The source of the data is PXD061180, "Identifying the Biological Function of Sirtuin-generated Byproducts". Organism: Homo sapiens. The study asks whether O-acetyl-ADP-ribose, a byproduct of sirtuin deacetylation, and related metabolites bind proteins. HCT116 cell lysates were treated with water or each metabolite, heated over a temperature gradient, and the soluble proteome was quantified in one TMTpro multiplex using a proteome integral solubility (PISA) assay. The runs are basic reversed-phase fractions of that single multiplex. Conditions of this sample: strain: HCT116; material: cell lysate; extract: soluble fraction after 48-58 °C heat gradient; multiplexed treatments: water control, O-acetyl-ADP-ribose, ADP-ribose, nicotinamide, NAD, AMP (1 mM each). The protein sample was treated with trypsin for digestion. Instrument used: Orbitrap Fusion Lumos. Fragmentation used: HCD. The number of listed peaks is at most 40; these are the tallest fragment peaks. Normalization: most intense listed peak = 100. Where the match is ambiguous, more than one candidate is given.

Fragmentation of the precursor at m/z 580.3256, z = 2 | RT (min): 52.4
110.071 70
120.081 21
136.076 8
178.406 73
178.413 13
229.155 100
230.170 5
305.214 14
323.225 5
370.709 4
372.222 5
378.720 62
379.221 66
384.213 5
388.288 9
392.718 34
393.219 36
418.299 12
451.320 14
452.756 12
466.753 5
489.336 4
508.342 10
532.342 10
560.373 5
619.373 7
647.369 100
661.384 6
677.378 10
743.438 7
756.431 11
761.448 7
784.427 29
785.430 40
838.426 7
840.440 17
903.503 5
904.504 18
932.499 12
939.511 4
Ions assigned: [(229.155, "y2+ +PL"), (418.299, "b1+ +[TMTpro]-L"), (532.342, "b2+ +N"), (647.369, "b3+ +D"), (784.427, "b4+ +H"), (392.718, "b4++"), (619.373, "a3+"), (756.431, "a4+"), (110.071, "imm. H"), (120.081, "imm. F"), (305.214, "cleaved tag")]
Sequence: [TMTpro]-LNDHFPL (0.90)
Elemental formula: C48[13C]7H83N11[15N]2O14
Precursor mass error: +0.7 ppm
Matched intensity: 46%
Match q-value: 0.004
Protein match: Fumarate hydratase, mitochondrial (FH, P07954)
Organism: Homo sapiens
Specificity: one end was not made by the enzyme
Stretches of unproven order: P6-L7